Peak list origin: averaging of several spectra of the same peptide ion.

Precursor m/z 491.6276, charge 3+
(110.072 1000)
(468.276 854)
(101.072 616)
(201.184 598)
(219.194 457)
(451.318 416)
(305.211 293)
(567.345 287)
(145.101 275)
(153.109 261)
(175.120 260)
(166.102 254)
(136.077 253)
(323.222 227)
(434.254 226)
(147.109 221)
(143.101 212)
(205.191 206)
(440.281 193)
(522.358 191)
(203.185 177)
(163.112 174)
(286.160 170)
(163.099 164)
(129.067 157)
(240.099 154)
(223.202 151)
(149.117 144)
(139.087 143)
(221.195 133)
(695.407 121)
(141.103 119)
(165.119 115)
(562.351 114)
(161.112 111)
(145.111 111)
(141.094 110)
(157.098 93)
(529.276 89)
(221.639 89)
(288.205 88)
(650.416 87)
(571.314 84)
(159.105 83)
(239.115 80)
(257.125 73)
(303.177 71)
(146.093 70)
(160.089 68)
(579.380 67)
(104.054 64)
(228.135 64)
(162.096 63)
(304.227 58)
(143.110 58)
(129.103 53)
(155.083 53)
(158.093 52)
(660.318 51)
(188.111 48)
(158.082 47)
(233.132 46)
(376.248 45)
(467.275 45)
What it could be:
* (itraq8)-YVQQAQK(itraq8) - 0.99
Explained intensity: 29%
Organism: Escherichia coli
Residues the ladder does not order: none
Peak identities:
* 451.318 = y1 +K(itraq8)
* 579.380 = y2 +Q
* 650.416 = y3 +A
* 468.276 = b1 +(itraq8)-Y
* 567.345 = b2 +V
* 695.407 = b3 +Q
* 562.351 = y2-NH3
* 440.281 = a1
* 101.072 = Imm-Q
* 136.077 = Imm-Y
* 305.211 = tag ion

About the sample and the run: Source species: Escherichia coli. Method used for fragmentation: HCD.